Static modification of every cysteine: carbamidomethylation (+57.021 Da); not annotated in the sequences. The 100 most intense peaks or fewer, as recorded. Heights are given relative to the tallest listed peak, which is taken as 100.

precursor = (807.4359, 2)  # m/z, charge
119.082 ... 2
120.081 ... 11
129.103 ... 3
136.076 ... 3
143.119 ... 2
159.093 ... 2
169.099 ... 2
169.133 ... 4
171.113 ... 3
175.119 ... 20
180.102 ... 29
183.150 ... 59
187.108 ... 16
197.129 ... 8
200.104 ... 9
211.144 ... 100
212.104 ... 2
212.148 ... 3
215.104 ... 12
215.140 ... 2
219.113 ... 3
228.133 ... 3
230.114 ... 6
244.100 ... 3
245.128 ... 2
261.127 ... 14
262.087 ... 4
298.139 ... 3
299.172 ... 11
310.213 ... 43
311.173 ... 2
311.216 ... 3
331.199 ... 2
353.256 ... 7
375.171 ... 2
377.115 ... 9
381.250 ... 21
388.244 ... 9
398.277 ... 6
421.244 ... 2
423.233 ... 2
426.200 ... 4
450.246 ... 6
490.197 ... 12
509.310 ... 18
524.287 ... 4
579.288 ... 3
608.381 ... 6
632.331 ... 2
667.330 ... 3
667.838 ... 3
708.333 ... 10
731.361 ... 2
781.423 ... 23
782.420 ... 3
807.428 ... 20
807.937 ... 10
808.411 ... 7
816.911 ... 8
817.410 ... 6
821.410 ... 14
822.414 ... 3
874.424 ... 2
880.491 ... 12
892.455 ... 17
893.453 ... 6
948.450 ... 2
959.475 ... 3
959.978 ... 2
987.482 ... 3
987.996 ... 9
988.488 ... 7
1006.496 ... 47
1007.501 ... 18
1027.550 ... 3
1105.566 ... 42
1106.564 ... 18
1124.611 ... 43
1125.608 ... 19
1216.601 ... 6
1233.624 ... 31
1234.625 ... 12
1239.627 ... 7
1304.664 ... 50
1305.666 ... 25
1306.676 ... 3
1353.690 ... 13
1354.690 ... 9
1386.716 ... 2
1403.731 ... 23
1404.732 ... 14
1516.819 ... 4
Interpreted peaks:
mz,ion
120.081,imm(F)
143.119,int VA-28
171.113,int VA
175.119,y1
183.150,a2
200.104,int AQ
211.144,b2
212.148,b2 13C
228.133,int QV
299.172,int VAQ
310.213,b3
311.216,b3 13C
353.256,a4
381.250,b4
450.246,y3
509.310,b5
579.288,y4
608.381,b6
708.333,y5
821.410,y6
822.414,y6 13C
892.455,y7
893.453,y7 13C
1006.496,y8
1007.501,y8 13C
1105.566,y9
1106.564,y9 13C
1216.601,y10-17
1233.624,y10
1234.625,y10 13C
1304.664,y11
1305.666,y11 13C
1306.676,y11 13C2
1386.716,y12-17
1403.731,y12
1404.732,y12 13C
1516.819,y13
Suggested sequence: PLVAQVNALEEQFR (secure)
Modified residues: none | Formula: C72H116N20O22 | Precursor mass error: -0.0 ppm | Bonds covered: 12 of 13 | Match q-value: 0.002 | Organism: Paracoccus denitrificans | Precursor neutral mass: 1612.857 Da

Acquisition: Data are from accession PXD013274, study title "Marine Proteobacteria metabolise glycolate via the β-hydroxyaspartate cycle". Sample: Paracoccus denitrificans PD1222. Recorded for this sample: strain: PD1222; material: cells; time: mid-exponential phase; extract: SDS lysate, tryptic peptides (SP3). The proteins were cleaved with trypsin. The experiment used Q Exactive as its mass spectrometer.